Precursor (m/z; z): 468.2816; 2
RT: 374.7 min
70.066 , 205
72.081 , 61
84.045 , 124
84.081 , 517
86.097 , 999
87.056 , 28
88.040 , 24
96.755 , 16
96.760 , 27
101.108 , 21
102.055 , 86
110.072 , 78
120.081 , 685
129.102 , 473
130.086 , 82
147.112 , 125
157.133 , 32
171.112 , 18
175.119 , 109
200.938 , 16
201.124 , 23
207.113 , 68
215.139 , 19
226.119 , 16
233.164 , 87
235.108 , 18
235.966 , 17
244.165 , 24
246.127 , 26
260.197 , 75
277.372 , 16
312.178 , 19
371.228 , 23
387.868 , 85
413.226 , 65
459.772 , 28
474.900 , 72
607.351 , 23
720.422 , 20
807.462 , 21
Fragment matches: 84.045 (E-H2O immonium), 84.081 (K-NH3 immonium), 86.097 (L/I immonium), 101.108 (a1), 102.055 (E immonium), 120.081 (F immonium), 129.102 (y1-H2O), 130.086 (y1-NH3), 147.112 (y1), 201.124 (internal SL), 260.197 (y2), 371.228 (y3-H2O), 459.772 (parent-NH3++), 607.351 (y5), 720.422 (y6), 807.462 (y7)
Peptide: KSLFAELK
Certainty: confident
PTMs: none; Calculated mass: 934.5488 Da; Precursor mass error: -0.1 ppm; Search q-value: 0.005; Neutral mass: 934.549 Da; Residues the ladder does not order: F4-E6

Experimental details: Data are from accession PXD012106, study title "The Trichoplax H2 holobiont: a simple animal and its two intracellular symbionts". This sample is of Trichoplax sp. H2 origin. Recorded for this sample: material: whole animals. Digestion of the proteins employed trypsin. Instrument used: Q Exactive. Fragmentation used: HCD.